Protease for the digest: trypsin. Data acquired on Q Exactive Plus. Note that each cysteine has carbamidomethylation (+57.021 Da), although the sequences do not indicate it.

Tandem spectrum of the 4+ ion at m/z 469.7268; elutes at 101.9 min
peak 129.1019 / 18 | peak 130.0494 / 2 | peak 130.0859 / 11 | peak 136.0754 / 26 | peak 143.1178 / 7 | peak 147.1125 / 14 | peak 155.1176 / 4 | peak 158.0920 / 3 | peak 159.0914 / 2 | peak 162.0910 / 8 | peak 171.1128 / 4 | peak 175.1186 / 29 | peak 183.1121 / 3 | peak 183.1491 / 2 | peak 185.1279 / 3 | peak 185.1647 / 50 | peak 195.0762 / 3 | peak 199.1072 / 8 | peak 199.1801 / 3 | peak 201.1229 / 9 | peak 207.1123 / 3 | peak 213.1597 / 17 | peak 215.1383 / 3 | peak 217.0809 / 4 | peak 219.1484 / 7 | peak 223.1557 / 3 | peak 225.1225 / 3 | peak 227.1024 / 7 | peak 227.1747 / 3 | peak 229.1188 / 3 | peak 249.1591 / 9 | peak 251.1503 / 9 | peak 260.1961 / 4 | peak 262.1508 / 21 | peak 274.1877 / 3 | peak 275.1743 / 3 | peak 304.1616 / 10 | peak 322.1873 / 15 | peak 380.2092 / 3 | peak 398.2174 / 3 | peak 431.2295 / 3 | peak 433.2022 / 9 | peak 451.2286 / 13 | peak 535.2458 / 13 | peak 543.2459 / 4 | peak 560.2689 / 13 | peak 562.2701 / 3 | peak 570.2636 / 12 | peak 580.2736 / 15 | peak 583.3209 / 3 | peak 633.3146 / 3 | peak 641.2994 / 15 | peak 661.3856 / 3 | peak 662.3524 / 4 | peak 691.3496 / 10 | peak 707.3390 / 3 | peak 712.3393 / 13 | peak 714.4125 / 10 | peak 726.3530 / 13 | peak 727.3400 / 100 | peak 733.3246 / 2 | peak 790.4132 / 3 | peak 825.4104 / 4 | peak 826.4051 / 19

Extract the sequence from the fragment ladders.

The neutral mass calculated from the precursor m/z 469.7268 and charge 4+ is 1874.878 Da.

Start at 19.018 (water plus a proton) and follow the y series from the C-terminus:
y1 175.1186: +156.1008 = R
y2 304.1616: +129.0430 = E
y3 433.2022: +129.0406 = E
y4 570.2636: +137.0614 = H
y5 641.2994: +71.0358 = A
y6 712.3393: +71.0399 = A
y7 825.4104: +113.0711 = L/I
From the final y ion to the whole peptide (MH+): 1050.47 = a gap, left open

Reading from the N-terminal end, the b series starts at a proton (1.007):
b1 155.1176: +154.1103 = K with the terminal +26.02
b3 431.2295: +276.1119 = a gap (could be E + F, in either order)
b4 560.2689: +129.0394 = E
b5 707.3390: +147.0701 = F

Between the cleavages of b 707.3390 and y 825.4104, by the precursor mass: 344.14 = a gap, left open

That gives [Delta:H(2)C(2)]-K<276.1119>EF<344.14>LAAHEER; these steps do not settle the rest. Mass does not tell L from I, so L stands for either.

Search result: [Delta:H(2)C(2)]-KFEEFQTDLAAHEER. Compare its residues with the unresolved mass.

FE weighs 276.111, for the gap of 276.1119.
QTD weighs 344.133, for the gap of 344.14.
The peptide's calculated mass is 1874.880 Da.

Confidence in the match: 0.85
Assignments: 175.1186 (y1); 641.2994 (y5); 560.2689 (b4); 712.3393 (y6); 570.2636 (y4); 304.1616 (y2); 433.2022 (y3); 825.4104 (y7); 543.2459 (b4-NH3); 155.1176 (b1); 707.3390 (b5); 207.1123 (b3-H2O++); 431.2295 (b3); 274.1877 (a2); 158.0920 (y1-NH3)